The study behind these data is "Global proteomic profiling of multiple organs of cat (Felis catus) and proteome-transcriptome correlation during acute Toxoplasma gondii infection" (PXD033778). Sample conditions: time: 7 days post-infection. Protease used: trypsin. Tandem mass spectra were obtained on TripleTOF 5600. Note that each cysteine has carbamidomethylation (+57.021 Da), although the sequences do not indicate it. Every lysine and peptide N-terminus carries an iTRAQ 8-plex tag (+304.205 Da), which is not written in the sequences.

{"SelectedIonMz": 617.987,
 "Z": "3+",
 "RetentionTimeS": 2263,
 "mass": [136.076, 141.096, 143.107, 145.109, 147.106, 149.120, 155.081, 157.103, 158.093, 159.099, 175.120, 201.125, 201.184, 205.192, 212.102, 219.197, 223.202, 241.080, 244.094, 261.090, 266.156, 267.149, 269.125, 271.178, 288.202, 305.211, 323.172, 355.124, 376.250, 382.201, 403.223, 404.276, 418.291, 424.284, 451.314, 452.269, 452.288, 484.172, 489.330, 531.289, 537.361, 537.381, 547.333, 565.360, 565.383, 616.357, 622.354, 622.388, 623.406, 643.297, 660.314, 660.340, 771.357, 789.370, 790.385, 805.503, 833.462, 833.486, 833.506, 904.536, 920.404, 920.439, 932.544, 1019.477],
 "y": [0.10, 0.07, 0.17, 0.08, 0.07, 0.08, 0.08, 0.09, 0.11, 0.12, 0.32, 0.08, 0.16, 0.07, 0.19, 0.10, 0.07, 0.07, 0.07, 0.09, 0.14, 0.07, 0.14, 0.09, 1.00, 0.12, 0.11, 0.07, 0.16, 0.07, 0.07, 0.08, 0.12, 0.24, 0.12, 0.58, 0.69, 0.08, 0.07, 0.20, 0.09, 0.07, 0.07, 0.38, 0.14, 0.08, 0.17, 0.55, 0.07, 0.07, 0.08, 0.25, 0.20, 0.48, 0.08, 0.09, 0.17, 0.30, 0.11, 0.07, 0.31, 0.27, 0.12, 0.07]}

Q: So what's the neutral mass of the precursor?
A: First m/z − 1.00728, then × 3: 1850.939 Da.

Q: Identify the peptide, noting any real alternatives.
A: FLGPNVMEEQDLR (confidence 99%)

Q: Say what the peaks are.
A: 155.081 -> int GP, 158.093 -> y1-17, 175.120 -> y1, 212.102 -> int PN, 244.094 -> int QD, 261.090 -> int ME, 269.125 -> int GPN, 271.178 -> y2-17, 288.202 -> y2, 305.211 -> tag ion, 403.223 -> y3, 424.284 -> a1, 452.288 -> b1, 531.289 -> y4, 537.361 -> a2, 565.360 -> b2, 622.388 -> b3, 643.297 -> y5-17, 660.340 -> y5, 771.357 -> y6-18, 789.370 -> y6, 833.486 -> b5, 920.404 -> y7, 932.544 -> b6, 1019.477 -> y8

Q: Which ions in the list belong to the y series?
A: y1, y2, y3, y4, y5, y6, y7 and y8.

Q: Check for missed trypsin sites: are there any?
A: No.

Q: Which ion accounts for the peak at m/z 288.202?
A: m/z: 288.202 | Ion: y2 | Description: the last 2 residues (LR), charge 1+